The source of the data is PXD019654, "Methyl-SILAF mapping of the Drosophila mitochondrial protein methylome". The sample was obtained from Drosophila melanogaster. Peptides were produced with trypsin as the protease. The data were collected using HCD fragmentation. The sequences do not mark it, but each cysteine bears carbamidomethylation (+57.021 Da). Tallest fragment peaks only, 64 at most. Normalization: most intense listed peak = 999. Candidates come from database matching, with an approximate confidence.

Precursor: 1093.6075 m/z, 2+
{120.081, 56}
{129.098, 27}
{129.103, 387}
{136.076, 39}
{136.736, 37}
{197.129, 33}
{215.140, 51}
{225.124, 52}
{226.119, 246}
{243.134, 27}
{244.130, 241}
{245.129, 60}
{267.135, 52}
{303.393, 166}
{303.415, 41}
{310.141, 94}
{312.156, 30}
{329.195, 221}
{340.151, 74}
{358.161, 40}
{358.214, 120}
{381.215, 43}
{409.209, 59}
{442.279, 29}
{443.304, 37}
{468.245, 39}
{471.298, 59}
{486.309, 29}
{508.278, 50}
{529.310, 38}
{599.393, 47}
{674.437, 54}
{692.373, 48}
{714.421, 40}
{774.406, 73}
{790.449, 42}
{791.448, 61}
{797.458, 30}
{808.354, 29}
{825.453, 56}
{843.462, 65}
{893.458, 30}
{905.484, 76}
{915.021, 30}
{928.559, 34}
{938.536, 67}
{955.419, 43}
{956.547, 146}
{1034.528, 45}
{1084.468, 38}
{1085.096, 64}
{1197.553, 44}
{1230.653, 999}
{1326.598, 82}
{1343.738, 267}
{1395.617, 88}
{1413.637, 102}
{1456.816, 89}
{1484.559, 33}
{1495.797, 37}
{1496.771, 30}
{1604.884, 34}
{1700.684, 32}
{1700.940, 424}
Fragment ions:
329.195 → y3 +PGR
442.279 → y4 +I
529.310 → y5 +S
692.373 → y6 +Y
791.448 → y7 +V
905.484 → y8 +N
1034.528 → y9 +E
1230.653 → y11 +PV
1343.738 → y12 +L
1456.816 → y13 +L
1700.940 → y15 +PF
915.021 → y16^2 +K
243.134 → b2 +EL
358.161 → b3 +D
843.462 → b7
956.547 → b8 +L
225.124 → b2-H2O
340.151 → b3-H2O
468.245 → b4-H2O
825.453 → b7-H2O
938.536 → b8-H2O
215.140 → a2
197.129 → int PV
244.130 → int DK
245.129 → int PF
358.214 → int PFL
471.298 → int PFLL
486.309 → int KPFL
120.081 → immonium F
136.076 → immonium Y
Putative peptide: ELDKPFLLPVENVYSIPGR - high
Mods: none
Mass error: +10.1 ppm
Explained intensity: 61%
Backbone bonds with an ion: 13 of 18
Observed mass: 2185.200 Da
Order taken from the database: E1-L2, P5-F6, P9-V10, P17-R19